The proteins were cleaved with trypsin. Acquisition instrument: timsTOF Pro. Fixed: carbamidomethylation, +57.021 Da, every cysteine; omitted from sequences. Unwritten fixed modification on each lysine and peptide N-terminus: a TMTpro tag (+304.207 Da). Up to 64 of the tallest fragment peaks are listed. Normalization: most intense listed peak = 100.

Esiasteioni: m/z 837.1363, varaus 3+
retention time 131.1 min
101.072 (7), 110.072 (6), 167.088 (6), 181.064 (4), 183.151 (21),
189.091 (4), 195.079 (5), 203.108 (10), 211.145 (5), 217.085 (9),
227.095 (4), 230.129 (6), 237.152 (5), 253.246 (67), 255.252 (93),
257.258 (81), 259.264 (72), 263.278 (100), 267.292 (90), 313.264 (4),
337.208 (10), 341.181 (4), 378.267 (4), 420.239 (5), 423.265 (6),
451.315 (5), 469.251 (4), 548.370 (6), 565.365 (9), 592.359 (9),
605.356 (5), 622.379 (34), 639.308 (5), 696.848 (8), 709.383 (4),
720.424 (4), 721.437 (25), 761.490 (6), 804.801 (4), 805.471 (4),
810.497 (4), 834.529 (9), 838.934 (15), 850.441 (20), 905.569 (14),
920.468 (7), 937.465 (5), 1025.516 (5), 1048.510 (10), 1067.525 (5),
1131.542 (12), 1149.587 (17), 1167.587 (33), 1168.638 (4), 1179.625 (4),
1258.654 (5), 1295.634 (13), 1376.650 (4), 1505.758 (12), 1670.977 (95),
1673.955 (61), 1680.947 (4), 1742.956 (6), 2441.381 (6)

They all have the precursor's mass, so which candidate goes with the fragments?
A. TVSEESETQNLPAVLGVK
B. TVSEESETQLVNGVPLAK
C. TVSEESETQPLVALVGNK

C, namely TVSEESETQPLVALVGNK. b and y ions matched: 6 for A, 6 for B and 11 for C.

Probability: 0.99
Ions assigned:
- a1, 378.267
- y1, 451.315
- y2, 565.365
- b3, 592.359
- y3-NH3, 605.356
- y3, 622.379
- y4, 721.437
- y5, 834.529
- b5, 850.441
- y6, 905.569
- b6, 937.465
- b7-H2O, 1048.510
- b8, 1167.587
- b9, 1295.634
- b11, 1505.758